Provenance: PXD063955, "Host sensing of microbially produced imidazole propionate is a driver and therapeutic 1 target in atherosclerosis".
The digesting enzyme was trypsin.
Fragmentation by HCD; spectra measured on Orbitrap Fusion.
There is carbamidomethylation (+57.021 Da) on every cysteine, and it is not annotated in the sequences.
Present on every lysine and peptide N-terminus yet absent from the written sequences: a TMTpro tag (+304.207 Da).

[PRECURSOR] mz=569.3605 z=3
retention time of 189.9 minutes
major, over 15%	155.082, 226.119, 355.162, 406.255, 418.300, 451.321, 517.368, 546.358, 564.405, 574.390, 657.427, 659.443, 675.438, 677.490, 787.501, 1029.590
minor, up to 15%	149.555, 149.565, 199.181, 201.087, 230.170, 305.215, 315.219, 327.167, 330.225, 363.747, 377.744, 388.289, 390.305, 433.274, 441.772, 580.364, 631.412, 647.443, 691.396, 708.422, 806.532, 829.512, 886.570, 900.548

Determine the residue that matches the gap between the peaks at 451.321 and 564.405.
The spacing of 113.084 matches leucine or isoleucine (L/I), whose residue mass is 113.084.

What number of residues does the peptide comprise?
Residue count: 11.

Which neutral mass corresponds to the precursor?
The neutral mass is 1705.060 Da, from (m/z − 1.00728) × 3.

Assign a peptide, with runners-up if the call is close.
- LVGTPGAELLK - very strong, 99%

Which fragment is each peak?
y1+ (451.321), y2+ (564.405), y3+ (677.490), y4+ (806.532), b1+ (418.300), b2+ (517.368), b3+ (574.390), b4+ (675.438), b6+ (829.512), b7+ (900.548), b8+ (1029.590), b4-H2O+ (657.427), a1+ (390.305), a4+ (647.443), internal PG (155.082), internal AE (201.087), internal PGA (226.119), internal TPGA (327.167), internal PGAE (355.162), tag ion (305.215)
Another precursor seems to contribute: QLLQVIQEK, 3+, precursor 569.69. Ions: b2+ (546.358), y2+ (580.364), b3+ (659.443), y3+ (708.422), b4+ (787.501), b5+ (886.570)